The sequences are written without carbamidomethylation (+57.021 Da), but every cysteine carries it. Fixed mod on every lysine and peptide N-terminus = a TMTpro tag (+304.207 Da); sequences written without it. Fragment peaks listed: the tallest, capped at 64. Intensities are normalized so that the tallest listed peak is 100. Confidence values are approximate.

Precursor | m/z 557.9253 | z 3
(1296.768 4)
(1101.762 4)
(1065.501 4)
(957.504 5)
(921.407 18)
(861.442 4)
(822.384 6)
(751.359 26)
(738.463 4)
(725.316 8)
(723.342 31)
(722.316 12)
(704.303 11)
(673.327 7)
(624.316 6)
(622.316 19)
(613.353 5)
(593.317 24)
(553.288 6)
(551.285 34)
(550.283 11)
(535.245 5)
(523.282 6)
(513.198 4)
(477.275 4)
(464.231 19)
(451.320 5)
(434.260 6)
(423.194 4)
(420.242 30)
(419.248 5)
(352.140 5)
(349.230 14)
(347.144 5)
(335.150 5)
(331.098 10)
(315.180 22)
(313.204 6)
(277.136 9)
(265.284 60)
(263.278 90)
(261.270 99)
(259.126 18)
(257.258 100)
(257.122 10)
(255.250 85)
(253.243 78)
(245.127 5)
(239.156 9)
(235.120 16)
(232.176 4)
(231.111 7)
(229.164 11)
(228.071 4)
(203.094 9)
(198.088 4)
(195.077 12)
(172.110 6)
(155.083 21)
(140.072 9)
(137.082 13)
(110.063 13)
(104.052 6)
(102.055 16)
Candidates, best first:
#1 DMAEAQEEAMSR (confidence 0.99)
Mods: only the fixed ones; Formula: C60[13C]7H111N17[15N]2O26S2; Calculated monoisotopic mass: 1670.7565 Da; Error: -1.4 ppm; Explained intensity: 19%; Bond coverage: 7 of 11; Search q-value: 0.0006; Observed mass: 1670.754 Da
Annotated peaks: 102.055 -> immonium E, 104.052 -> immonium M, 245.127 -> y2-NH3, 420.242 -> b1, 464.231 -> y4, 523.282 -> a2, 551.285 -> b2, 622.316 -> b3, 704.303 -> y6-H2O, 722.316 -> y6, 751.359 -> b4, 822.384 -> b5, 921.407 -> y8

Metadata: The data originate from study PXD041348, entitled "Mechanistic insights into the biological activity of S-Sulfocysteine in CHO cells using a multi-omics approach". The sample derives from Cricetulus griseus. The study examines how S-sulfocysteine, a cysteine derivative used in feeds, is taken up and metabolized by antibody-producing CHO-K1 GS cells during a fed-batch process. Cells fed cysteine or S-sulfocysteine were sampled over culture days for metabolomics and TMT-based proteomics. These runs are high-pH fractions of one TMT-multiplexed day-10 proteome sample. Conditions of this sample: run type: fraction series; strain: CHO-K1 GS; material: cells; extract: tryptic peptides, high pH reversed-phase fraction; fraction: fraction 1. The proteins had been digested by trypsin. The instrument in this experiment was timsTOF Pro.